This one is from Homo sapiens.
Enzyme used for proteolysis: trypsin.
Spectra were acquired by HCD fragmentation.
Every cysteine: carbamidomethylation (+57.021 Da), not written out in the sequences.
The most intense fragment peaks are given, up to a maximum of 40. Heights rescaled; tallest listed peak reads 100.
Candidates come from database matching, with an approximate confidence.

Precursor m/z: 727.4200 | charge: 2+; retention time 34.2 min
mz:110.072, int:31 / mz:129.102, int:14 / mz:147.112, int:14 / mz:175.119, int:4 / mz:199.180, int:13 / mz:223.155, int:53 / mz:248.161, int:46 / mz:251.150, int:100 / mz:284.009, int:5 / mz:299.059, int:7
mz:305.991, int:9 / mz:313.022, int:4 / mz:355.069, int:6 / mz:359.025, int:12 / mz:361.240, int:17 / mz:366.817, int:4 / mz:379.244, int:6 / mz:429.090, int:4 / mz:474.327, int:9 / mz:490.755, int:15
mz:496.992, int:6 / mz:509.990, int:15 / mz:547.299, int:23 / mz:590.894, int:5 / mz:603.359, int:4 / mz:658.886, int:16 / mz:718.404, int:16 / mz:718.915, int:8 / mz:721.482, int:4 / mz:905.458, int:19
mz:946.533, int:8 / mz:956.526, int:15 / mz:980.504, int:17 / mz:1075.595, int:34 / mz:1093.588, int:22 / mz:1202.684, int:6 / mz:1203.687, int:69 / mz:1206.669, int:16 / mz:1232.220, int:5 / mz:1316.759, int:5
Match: HLKEETIQ[+0.9840]IITK, almost certain, 99%
Modified residues: deamidation on Q8 | Elemental formula: C65H112N16O21 | Theoretical neutral mass: 1452.8188 Da | Mass error: +4.6 ppm | Bond coverage: 7 of 11 | From protein: Ubiquitin carboxyl-terminal hydrolase 25 (USP25, Q9UHP3)
Explained peaks: 110.07 [immonium H], 129.10 [y1-H2O], 147.11 [y1], 223.16 [a2], 248.16 [y2], 251.15 [b2], 361.24 [y3], 379.24 [b3], 474.33 [y4], 490.76 [b8++], 547.30 [b9++], 658.89 [y11++], 718.40 [precursor-H2O++], 980.50 [b8], 1075.60 [y9], 1093.59 [b9], 1203.69 [y10], 1206.67 [b10], 1316.76 [y11]